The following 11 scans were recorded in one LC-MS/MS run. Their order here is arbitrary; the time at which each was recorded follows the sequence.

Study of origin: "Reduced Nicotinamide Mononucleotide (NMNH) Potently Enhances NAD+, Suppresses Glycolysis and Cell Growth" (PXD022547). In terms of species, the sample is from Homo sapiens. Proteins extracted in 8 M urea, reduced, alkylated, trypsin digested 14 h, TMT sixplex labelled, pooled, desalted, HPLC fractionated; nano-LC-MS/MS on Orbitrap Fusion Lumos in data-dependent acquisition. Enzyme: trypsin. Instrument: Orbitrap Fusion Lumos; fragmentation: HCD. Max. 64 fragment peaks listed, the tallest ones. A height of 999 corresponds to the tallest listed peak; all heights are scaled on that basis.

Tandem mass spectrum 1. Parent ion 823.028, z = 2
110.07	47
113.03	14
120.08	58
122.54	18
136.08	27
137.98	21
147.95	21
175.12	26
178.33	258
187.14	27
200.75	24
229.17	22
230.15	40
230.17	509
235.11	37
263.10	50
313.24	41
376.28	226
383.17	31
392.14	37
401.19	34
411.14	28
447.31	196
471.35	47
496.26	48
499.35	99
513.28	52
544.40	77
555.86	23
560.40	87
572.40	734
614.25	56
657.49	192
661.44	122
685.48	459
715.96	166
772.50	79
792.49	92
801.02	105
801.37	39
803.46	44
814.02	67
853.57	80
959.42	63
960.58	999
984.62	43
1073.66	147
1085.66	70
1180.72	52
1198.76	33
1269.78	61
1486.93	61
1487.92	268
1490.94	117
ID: TLK[TMT6plex]IPAMTIAK[TMT6plex] (99%)
Peak identities:
110.07	47	?
113.03	14	?
120.08	58	?
122.54	18	?
136.08	27	?
137.98	21	?
147.95	21	?
175.12	26	?
178.33	258	?
187.14	27	a2
200.75	24	?
229.17	22	?
230.15	40	?
230.17	509	tag ion
235.11	37	?
263.10	50	?
313.24	41	?
376.28	226	y1
383.17	31	?
392.14	37	?
401.19	34	int(PAMT)
411.14	28	?
447.31	196	y2
471.35	47	int(LK[TMT6plex])
496.26	48	?
499.35	99	?
513.28	52	?
544.40	77	a3
555.86	23	?
560.40	87	y3
572.40	734	b3
614.25	56	?
657.49	192	a4
661.44	122	y4
685.48	459	b4
715.96	166	y9++
772.50	79	y10++
792.49	92	y5
801.02	105	?
801.37	39	?
803.46	44	?
814.02	67	prec-H2O++
853.57	80	b6
959.42	63	?
960.58	999	y7
984.62	43	b7
1073.66	147	y8
1085.66	70	b8
1180.72	52	b9-H2O
1198.76	33	?
1269.78	61	b10
1486.93	61	?
1487.92	268	?
1490.94	117	?
tR = 55.3 min

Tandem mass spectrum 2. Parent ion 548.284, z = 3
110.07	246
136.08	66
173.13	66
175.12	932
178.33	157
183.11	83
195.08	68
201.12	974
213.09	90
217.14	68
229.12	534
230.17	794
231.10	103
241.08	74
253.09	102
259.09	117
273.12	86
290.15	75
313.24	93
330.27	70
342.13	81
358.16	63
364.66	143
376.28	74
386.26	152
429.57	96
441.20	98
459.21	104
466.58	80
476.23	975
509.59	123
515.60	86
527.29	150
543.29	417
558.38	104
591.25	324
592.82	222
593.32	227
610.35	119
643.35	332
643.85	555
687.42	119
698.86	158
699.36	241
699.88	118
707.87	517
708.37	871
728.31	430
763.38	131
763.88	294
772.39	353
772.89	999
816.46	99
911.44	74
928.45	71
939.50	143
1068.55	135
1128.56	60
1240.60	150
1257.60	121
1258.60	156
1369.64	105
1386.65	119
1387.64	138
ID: VEETVK[TMT6plex]HDWDR (99%)
Peak identities:
110.07	246	immonium H
136.08	66	?
173.13	66	?
175.12	932	y1
178.33	157	?
183.11	83	?
195.08	68	?
201.12	974	a2
213.09	90	int(ET-H2O)
217.14	68	?
229.12	534	b2
230.17	794	tag ion
231.10	103	int(ET)
241.08	74	int(EE-H2O)
253.09	102	int(HD)
259.09	117	int(EE)
273.12	86	y2-NH3
290.15	75	y2
313.24	93	?
330.27	70	?
342.13	81	?
358.16	63	b3
364.66	143	y5++
376.28	74	?
386.26	152	?
429.57	96	?
441.20	98	b4-H2O
459.21	104	b4
466.58	80	?
476.23	975	y3
509.59	123	?
515.60	86	?
527.29	150	?
543.29	417	y6++
558.38	104	int(TVK[TMT6plex])
591.25	324	y4
592.82	222	y7++
593.32	227	y7++ 13C
610.35	119	int(K[TMT6plex]HD)
643.35	332	y8++
643.85	555	?
687.42	119	int(ETVK[TMT6plex])
698.86	158	y9-H2O++
699.36	241	y9-H2O++ 13C
699.88	118	?
707.87	517	y9++
708.37	871	y9++ 13C
728.31	430	y5
763.38	131	y10-H2O++
763.88	294	y10-NH3++
772.39	353	y10++
772.89	999	?
816.46	99	?
911.44	74	?
928.45	71	?
939.50	143	?
1068.55	135	y6-NH3
1128.56	60	?
1240.60	150	?
1257.60	121	?
1258.60	156	?
1369.64	105	?
1386.65	119	?
1387.64	138	?
tR = 24.9 min

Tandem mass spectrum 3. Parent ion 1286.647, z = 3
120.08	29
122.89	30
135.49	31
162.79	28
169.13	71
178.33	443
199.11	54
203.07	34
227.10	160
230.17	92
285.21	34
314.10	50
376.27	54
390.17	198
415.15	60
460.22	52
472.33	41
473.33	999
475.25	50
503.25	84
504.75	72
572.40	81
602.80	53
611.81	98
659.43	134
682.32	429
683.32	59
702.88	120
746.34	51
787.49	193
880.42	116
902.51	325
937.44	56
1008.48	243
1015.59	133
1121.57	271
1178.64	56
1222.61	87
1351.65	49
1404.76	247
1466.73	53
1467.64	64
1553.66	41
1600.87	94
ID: [TMT6plex]-YSSDPTGALTEDSIDDTFLPVPEYIN[Deamidated]QSVPK[TMT6plex] (98%)
Peak identities:
120.08	29	immonium F
122.89	30	?
135.49	31	?
162.79	28	?
169.13	71	?
178.33	443	?
199.11	54	int(PT)
203.07	34	int(SD)
227.10	160	int(PE)
230.17	92	tag ion
285.21	34	?
314.10	50	?
376.27	54	y1
390.17	198	int(PEY)
415.15	60	?
460.22	52	?
472.33	41	?
473.33	999	y2
475.25	50	?
503.25	84	int(PEYI)
504.75	72	?
572.40	81	y3
602.80	53	?
611.81	98	?
659.43	134	y4
682.32	429	b4
683.32	59	?
702.88	120	y10++
746.34	51	int(PEYIN[Deamidated]Q)
787.49	193	y5
880.42	116	b6
902.51	325	y6
937.44	56	b7
1008.48	243	b8
1015.59	133	y7
1121.57	271	b9
1178.64	56	?
1222.61	87	b10
1351.65	49	b11
1404.76	247	y10
1466.73	53	?
1467.64	64	?
1553.66	41	?
1600.87	94	y12
tR = 104.1 min

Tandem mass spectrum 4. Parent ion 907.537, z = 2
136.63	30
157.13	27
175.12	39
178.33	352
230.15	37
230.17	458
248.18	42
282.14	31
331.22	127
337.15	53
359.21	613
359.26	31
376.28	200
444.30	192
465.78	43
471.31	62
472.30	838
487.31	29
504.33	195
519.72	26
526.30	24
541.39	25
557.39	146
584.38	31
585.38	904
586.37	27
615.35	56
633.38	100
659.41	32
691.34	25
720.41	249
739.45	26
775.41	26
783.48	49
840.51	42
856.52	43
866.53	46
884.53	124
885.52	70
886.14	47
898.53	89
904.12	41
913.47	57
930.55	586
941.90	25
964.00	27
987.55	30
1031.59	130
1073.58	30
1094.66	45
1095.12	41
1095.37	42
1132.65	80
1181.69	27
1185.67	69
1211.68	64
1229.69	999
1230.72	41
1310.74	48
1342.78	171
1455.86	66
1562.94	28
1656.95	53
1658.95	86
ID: [TMT6plex]-EILPTTPISEQK[TMT6plex] (99%)
Peak identities:
136.63	30	?
157.13	27	?
175.12	39	?
178.33	352	?
230.15	37	?
230.17	458	tag ion
248.18	42	?
282.14	31	?
331.22	127	a1
337.15	53	?
359.21	613	b1
359.26	31	?
376.28	200	y1
444.30	192	a2
465.78	43	y6++
471.31	62	?
472.30	838	b2
487.31	29	y2-NH3
504.33	195	y2
519.72	26	?
526.30	24	?
541.39	25	?
557.39	146	a3
584.38	31	?
585.38	904	b3
586.37	27	?
615.35	56	y9++
633.38	100	y3
659.41	32	?
691.34	25	?
720.41	249	y4
739.45	26	?
775.41	26	?
783.48	49	b5
840.51	42	?
856.52	43	?
866.53	46	?
884.53	124	b6
885.52	70	?
886.14	47	?
898.53	89	prec-H2O++
904.12	41	?
913.47	57	?
930.55	586	y6
941.90	25	?
964.00	27	?
987.55	30	?
1031.59	130	y7
1073.58	30	?
1094.66	45	b8
1095.12	41	?
1095.37	42	?
1132.65	80	y8
1181.69	27	b9
1185.67	69	?
1211.68	64	y9-H2O
1229.69	999	y9
1230.72	41	?
1310.74	48	b10
1342.78	171	y10
1455.86	66	y11
1562.94	28	?
1656.95	53	?
1658.95	86	?
tR = 60.6 min

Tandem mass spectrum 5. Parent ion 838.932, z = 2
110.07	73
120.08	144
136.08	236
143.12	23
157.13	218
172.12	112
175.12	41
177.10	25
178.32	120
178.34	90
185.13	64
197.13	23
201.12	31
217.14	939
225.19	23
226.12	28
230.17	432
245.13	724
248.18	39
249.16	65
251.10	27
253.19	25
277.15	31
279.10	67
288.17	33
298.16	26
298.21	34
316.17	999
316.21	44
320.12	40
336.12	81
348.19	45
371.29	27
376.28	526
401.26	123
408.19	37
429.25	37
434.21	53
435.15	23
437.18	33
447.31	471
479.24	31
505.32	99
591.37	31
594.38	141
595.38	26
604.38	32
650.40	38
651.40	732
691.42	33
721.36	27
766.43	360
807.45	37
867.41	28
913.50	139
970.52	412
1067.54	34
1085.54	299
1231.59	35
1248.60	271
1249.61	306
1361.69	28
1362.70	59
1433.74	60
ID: MLAIYDGFDGFAK[TMT6plex] (99%)
Peak identities:
110.07	73	?
120.08	144	immonium F
136.08	236	immonium Y
143.12	23	?
157.13	218	int(LA-CO)
172.12	112	?
175.12	41	?
177.10	25	?
178.32	120	?
178.34	90	?
185.13	64	int(LA)
197.13	23	?
201.12	31	?
217.14	939	a2
225.19	23	?
226.12	28	?
230.17	432	tag ion
245.13	724	b2
248.18	39	?
249.16	65	int(IY-CO)
251.10	27	int(YD-CO)
253.19	25	?
277.15	31	int(IY)
279.10	67	int(YD)
288.17	33	a3
298.16	26	b3-H2O
298.21	34	int(LAI)
316.17	999	b3
316.21	44	?
320.12	40	int(DGF)
336.12	81	int(YDG)
348.19	45	int(AIY)
371.29	27	?
376.28	526	y1
401.26	123	a4
408.19	37	?
429.25	37	b4
434.21	53	?
435.15	23	int(DGFD)
437.18	33	?
447.31	471	y2
479.24	31	?
505.32	99	?
591.37	31	?
594.38	141	y3
595.38	26	?
604.38	32	?
650.40	38	?
651.40	732	y4
691.42	33	?
721.36	27	?
766.43	360	y5
807.45	37	?
867.41	28	?
913.50	139	y6
970.52	412	y7
1067.54	34	y8-H2O
1085.54	299	y8
1231.59	35	y9-NH3
1248.60	271	y9
1249.61	306	y9 13C
1361.69	28	y10
1362.70	59	?
1433.74	60	?
tR = 81.0 min

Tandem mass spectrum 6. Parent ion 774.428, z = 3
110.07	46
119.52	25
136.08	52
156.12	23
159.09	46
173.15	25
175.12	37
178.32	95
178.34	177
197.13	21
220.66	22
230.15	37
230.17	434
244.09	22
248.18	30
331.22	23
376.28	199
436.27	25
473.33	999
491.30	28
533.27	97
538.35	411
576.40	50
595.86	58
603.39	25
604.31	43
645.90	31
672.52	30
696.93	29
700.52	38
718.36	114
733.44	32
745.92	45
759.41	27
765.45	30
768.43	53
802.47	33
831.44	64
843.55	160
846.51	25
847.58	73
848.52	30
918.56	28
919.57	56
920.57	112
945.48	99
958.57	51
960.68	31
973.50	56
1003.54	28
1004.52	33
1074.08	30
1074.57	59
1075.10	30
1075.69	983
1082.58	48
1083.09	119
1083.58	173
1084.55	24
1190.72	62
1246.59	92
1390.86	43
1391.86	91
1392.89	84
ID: [TMT6plex]-TSDANINWN[Deamidated]NLK[TMT6plex]DK[TMT6plex] (98%)
Peak identities:
110.07	46	?
119.52	25	?
136.08	52	?
156.12	23	?
159.09	46	immonium W
173.15	25	?
175.12	37	?
178.32	95	?
178.34	177	?
197.13	21	?
220.66	22	?
230.15	37	?
230.17	434	tag ion
244.09	22	?
248.18	30	?
331.22	23	b1
376.28	199	y1
436.27	25	?
473.33	999	?
491.30	28	y2
533.27	97	b3
538.35	411	y5++
576.40	50	?
595.86	58	y6++
603.39	25	?
604.31	43	b4
645.90	31	?
672.52	30	?
696.93	29	?
700.52	38	?
718.36	114	b5
733.44	32	?
745.92	45	y8++
759.41	27	?
765.45	30	?
768.43	53	prec-H2O+++
802.47	33	y9++
831.44	64	b6
843.55	160	?
846.51	25	?
847.58	73	?
848.52	30	?
918.56	28	?
919.57	56	?
920.57	112	?
945.48	99	b7
958.57	51	?
960.68	31	?
973.50	56	b13++
1003.54	28	?
1004.52	33	?
1074.08	30	?
1074.57	59	?
1075.10	30	?
1075.69	983	y5
1082.58	48	?
1083.09	119	?
1083.58	173	?
1084.55	24	?
1190.72	62	y6
1246.59	92	b9
1390.86	43	?
1391.86	91	?
1392.89	84	?
tR = 53.6 min

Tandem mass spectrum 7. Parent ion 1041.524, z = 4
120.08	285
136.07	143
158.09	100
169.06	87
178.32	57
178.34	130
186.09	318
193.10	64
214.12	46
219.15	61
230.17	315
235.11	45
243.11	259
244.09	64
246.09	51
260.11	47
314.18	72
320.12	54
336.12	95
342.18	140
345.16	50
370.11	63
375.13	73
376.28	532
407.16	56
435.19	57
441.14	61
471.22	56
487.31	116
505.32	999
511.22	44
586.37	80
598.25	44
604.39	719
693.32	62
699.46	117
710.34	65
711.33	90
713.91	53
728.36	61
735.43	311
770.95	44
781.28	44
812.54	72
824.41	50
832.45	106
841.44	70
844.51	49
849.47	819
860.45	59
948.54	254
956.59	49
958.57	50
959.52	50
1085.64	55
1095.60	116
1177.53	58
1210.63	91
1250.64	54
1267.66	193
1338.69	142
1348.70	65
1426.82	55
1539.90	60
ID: NAGVEGSLIVEK[TMT6plex]IMQSSSEVGYDAMAGDFVNMVEK[TMT6plex] (99%)
Peak identities:
120.08	285	immonium F
136.07	143	immonium Y
158.09	100	a2
169.06	87	b2-NH3
178.32	57	?
178.34	130	?
186.09	318	b2
193.10	64	?
214.12	46	int(VN)
219.15	61	?
230.17	315	tag ion
235.11	45	?
243.11	259	b3
244.09	64	int(AGD)
246.09	51	int(NM)
260.11	47	int(MQ)
314.18	72	a4
320.12	54	int(GDF)
336.12	95	int(GYD)
342.18	140	b4
345.16	50	int(VNM)
370.11	63	?
375.13	73	int(MAGD)
376.28	532	y1
407.16	56	int(GYDA)
435.19	57	int(VGYD)
441.14	61	?
471.22	56	b5
487.31	116	y2-H2O
505.32	999	y2
511.22	44	b6-NH3
586.37	80	y3-H2O
598.25	44	b7-NH3
604.39	719	y3
693.32	62	?
699.46	117	int(IVEK[TMT6plex])
710.34	65	b8-H2O
711.33	90	b8-NH3
713.91	53	b12++
728.36	61	b8
735.43	311	y4
770.95	44	?
781.28	44	?
812.54	72	?
824.41	50	b9-NH3
832.45	106	y5-NH3
841.44	70	b9
844.51	49	?
849.47	819	y5
860.45	59	?
948.54	254	y6
956.59	49	?
958.57	50	?
959.52	50	?
1085.64	55	?
1095.60	116	y7
1177.53	58	?
1210.63	91	y8
1250.64	54	y9-NH3
1267.66	193	y9
1338.69	142	y10
1348.70	65	?
1426.82	55	b12
1539.90	60	b13
tR = 105.8 min

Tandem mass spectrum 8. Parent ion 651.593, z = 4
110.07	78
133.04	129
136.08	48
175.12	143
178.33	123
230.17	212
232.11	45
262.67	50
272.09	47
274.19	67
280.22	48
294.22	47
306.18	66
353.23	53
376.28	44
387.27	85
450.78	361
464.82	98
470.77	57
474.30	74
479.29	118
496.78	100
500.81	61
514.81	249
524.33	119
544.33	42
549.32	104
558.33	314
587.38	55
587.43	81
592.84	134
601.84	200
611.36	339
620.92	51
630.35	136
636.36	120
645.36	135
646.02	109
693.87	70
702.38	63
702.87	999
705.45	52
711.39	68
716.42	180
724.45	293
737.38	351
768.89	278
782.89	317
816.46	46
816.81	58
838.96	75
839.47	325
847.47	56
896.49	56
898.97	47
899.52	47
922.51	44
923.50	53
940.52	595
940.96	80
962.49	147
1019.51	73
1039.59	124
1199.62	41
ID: [TMT6plex]-K[TMT6plex]PTDGASSSN[Deamidated]C[Carbamidomethyl]VTDISHLVR (99%)
Peak identities:
110.07	78	immonium H
133.04	129	immonium C(cam)
136.08	48	?
175.12	143	y1
178.33	123	?
230.17	212	tag ion
232.11	45	?
262.67	50	y4++
272.09	47	?
274.19	67	y2
280.22	48	?
294.22	47	b1++
306.18	66	y5++
353.23	53	?
376.28	44	?
387.27	85	y3
450.78	361	b4++
464.82	98	?
470.77	57	y8++
474.30	74	?
479.29	118	b5++
496.78	100	?
500.81	61	?
514.81	249	b6++
524.33	119	y4
544.33	42	?
549.32	104	b7-H2O++
558.33	314	b7++
587.38	55	?
587.43	81	b1
592.84	134	b8-H2O++
601.84	200	b8++
611.36	339	y5
620.92	51	?
630.35	136	?
636.36	120	b9-H2O++
645.36	135	b9++
646.02	109	?
693.87	70	b10-H2O++
702.38	63	?
702.87	999	b10++
705.45	52	?
711.39	68	?
716.42	180	?
724.45	293	y6
737.38	351	?
768.89	278	?
782.89	317	b11++
816.46	46	?
816.81	58	?
838.96	75	?
839.47	325	y7
847.47	56	?
896.49	56	?
898.97	47	?
899.52	47	?
922.51	44	y8-H2O
923.50	53	y8-NH3
940.52	595	y8
940.96	80	?
962.49	147	?
1019.51	73	?
1039.59	124	y9
1199.62	41	y10
tR = 48.9 min

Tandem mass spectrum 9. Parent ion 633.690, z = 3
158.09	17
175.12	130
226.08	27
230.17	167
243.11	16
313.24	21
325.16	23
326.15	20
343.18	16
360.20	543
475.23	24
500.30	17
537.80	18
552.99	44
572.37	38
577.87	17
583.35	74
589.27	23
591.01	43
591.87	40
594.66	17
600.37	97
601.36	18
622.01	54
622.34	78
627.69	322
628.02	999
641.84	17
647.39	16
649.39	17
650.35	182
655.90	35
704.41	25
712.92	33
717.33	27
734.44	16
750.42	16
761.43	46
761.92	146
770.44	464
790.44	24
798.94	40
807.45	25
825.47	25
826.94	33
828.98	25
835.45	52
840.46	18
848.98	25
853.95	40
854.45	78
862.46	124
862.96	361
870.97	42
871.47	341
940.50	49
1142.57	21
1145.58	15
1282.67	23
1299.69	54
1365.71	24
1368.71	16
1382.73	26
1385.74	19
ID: QNK[TMT6plex]PQK[TMT6plex]QNDGQR (99%)
Peak identities:
158.09	17	y1-NH3
175.12	130	y1
226.08	27	b2-NH3
230.17	167	tag ion
243.11	16	b2
313.24	21	?
325.16	23	?
326.15	20	?
343.18	16	y3-NH3
360.20	543	y3
475.23	24	y4
500.30	17	?
537.80	18	y7++
552.99	44	y10+++
572.37	38	a3
577.87	17	?
583.35	74	?
589.27	23	y5
591.01	43	y11+++
591.87	40	b6++
594.66	17	?
600.37	97	b3
601.36	18	?
622.01	54	?
622.34	78	?
627.69	322	prec-H2O+++
628.02	999	prec-NH3+++
641.84	17	y9-NH3++
647.39	16	b7-NH3++
649.39	17	?
650.35	182	y9++
655.90	35	b7++
704.41	25	b8-NH3++
712.92	33	b8++
717.33	27	y6
734.44	16	?
750.42	16	?
761.43	46	b9-H2O++
761.92	146	b9-NH3++
770.44	464	b9++
790.44	24	b10-NH3++
798.94	40	b10++
807.45	25	?
825.47	25	b5
826.94	33	?
828.98	25	y10++
835.45	52	?
840.46	18	?
848.98	25	?
853.95	40	?
854.45	78	?
862.46	124	?
862.96	361	?
870.97	42	?
871.47	341	?
940.50	49	int(PQK[TMT6plex]QND)
1142.57	21	?
1145.58	15	?
1282.67	23	y9-NH3
1299.69	54	y9
1365.71	24	?
1368.71	16	?
1382.73	26	?
1385.74	19	?
tR = 17.3 min

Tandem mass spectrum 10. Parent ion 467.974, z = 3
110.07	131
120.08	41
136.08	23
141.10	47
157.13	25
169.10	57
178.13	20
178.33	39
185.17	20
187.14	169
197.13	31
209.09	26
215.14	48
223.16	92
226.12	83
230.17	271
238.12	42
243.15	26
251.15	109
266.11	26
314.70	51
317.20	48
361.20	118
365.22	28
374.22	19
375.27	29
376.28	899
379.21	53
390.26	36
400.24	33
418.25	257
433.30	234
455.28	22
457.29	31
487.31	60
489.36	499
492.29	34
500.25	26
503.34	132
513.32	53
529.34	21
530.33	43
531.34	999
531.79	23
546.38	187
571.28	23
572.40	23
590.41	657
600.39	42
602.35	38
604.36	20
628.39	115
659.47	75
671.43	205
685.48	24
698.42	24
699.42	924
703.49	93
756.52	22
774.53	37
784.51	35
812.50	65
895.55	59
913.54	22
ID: [TMT6plex]-STLPAITLK[TMT6plex] (99%)
Peak identities:
110.07	131	?
120.08	41	?
136.08	23	?
141.10	47	int(PA-CO)
157.13	25	?
169.10	57	int(PA)
178.13	20	?
178.33	39	?
185.17	20	?
187.14	169	int(TL-CO)
197.13	31	int(TL-H2O)
209.09	26	?
215.14	48	int(TL)
223.16	92	?
226.12	83	?
230.17	271	tag ion
238.12	42	?
243.15	26	?
251.15	109	?
266.11	26	?
314.70	51	?
317.20	48	b1
361.20	118	?
365.22	28	?
374.22	19	?
375.27	29	?
376.28	899	y1
379.21	53	?
390.26	36	a2
400.24	33	b2-H2O
418.25	257	b2
433.30	234	?
455.28	22	?
457.29	31	?
487.31	60	?
489.36	499	y2
492.29	34	?
500.25	26	?
503.34	132	a3
513.32	53	b3-H2O
529.34	21	?
530.33	43	?
531.34	999	b3
531.79	23	?
546.38	187	?
571.28	23	?
572.40	23	y3-H2O
590.41	657	y3
600.39	42	a4
602.35	38	?
604.36	20	?
628.39	115	b4
659.47	75	?
671.43	205	a5
685.48	24	y4-H2O
698.42	24	?
699.42	924	b5
703.49	93	y4
756.52	22	y5-H2O
774.53	37	y5
784.51	35	a6
812.50	65	b6
895.55	59	b7-H2O
913.54	22	?
tR = 62.5 min

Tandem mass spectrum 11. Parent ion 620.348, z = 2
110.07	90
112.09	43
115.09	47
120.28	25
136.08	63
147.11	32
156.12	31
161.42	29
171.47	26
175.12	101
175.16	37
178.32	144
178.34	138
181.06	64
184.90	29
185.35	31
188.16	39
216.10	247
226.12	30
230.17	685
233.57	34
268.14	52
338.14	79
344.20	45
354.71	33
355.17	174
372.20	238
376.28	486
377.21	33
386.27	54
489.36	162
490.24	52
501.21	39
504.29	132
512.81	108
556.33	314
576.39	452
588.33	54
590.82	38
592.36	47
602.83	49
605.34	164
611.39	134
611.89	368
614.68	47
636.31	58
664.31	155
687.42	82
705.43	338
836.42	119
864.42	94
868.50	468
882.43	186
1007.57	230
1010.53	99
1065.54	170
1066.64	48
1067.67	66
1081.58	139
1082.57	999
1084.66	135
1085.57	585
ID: SQRYESLK[TMT6plex] (99%)
Peak identities:
110.07	90	?
112.09	43	immonium R-NH3
115.09	47	?
120.28	25	?
136.08	63	immonium Y
147.11	32	?
156.12	31	?
161.42	29	?
171.47	26	?
175.12	101	?
175.16	37	?
178.32	144	?
178.34	138	?
181.06	64	?
184.90	29	?
185.35	31	?
188.16	39	?
216.10	247	b2
226.12	30	?
230.17	685	tag ion
233.57	34	?
268.14	52	?
338.14	79	?
344.20	45	a3
354.71	33	?
355.17	174	b3-NH3
372.20	238	b3
376.28	486	y1
377.21	33	?
386.27	54	?
489.36	162	y2
490.24	52	?
501.21	39	?
504.29	132	y6-NH3++
512.81	108	y6++
556.33	314	?
576.39	452	y3
588.33	54	?
590.82	38	?
592.36	47	?
602.83	49	?
605.34	164	?
611.39	134	?
611.89	368	?
614.68	47	?
636.31	58	a5
664.31	155	b5
687.42	82	y4-H2O
705.43	338	y4
836.42	119	a7
864.42	94	b7
868.50	468	y5
882.43	186	?
1007.57	230	y6-NH3
1010.53	99	?
1065.54	170	?
1066.64	48	?
1067.67	66	?
1081.58	139	?
1082.57	999	?
1084.66	135	?
1085.57	585	?
tR = 22.4 min